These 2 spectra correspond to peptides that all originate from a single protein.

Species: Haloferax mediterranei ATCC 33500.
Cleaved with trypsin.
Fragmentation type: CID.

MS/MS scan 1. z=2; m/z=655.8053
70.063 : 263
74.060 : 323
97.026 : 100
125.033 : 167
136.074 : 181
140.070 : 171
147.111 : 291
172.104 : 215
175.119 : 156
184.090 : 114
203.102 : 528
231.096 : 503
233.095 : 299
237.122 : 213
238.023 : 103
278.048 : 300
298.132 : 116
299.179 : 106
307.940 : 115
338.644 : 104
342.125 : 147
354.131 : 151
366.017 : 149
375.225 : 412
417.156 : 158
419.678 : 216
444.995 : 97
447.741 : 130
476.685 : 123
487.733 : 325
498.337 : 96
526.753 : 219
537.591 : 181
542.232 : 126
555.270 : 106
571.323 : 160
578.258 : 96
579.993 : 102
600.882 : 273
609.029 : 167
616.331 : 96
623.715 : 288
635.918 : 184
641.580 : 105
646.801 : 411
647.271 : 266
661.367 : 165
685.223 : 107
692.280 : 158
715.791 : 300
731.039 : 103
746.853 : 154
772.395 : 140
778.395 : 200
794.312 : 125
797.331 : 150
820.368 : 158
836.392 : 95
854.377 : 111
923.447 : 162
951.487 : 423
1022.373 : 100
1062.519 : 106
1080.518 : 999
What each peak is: 147.111 -> y_1+, 375.225 -> y_3+, 951.487 -> y_8+, 1080.518 -> y_9+, 231.096 -> b_2+, 417.156 -> b_4+, 1062.519 -> y_9-H2O+, 342.125 -> b_3-H2O+, 74.060 -> a_1+, 203.102 -> a_2+, 646.801 -> precursor-H2O++, 136.074 -> Y immonium
First choice: TEEGYQEVDIK (fairly high, 90%)

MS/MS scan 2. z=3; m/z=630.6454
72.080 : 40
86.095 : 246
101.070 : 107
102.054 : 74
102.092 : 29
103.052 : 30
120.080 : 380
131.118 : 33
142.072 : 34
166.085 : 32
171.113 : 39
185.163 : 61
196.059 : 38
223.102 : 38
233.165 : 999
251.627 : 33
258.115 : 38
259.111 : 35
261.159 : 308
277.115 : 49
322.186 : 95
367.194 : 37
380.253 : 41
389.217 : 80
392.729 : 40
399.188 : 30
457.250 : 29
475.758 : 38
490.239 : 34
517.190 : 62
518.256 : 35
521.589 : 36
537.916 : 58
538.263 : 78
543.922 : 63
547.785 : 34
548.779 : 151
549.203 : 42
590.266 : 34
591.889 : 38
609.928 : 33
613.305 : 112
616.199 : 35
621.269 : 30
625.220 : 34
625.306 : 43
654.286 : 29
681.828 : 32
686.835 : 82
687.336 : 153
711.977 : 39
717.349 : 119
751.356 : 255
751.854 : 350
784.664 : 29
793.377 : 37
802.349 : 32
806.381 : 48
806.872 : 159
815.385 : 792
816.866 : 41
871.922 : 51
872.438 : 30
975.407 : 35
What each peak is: 322.186 -> y_2+, 793.377 -> y_7+, 548.779 -> y_9++, 613.305 -> y_10++, 686.835 -> y_11++, 751.356 -> y_12++, 815.385 -> y_13++, 543.922 -> y_13+++, 871.922 -> y_14++, 261.159 -> b_2+, 389.217 -> b_3+, 518.256 -> b_4+, 490.239 -> y_4-H2O+, 806.381 -> y_13-H2O++, 806.872 -> y_13-NH3++, 233.165 -> a_2+, 86.095 -> L/I immonium, 101.070 -> Q immonium, 102.054 -> E immonium, 120.080 -> F immonium, 751.854 -> y_12++ isotope
First choice: FIQEFEFRPTSGEFR (high, 99%)

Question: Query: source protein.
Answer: SpoOM family protein (HFX_5285, I3RA56).

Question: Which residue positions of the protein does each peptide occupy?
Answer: TEEGYQEVDIK (58-68), FIQEFEFRPTSGEFR (166-180).

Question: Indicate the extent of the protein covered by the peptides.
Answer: Residues covered: 26; residues in the protein: 245; coverage: 11%.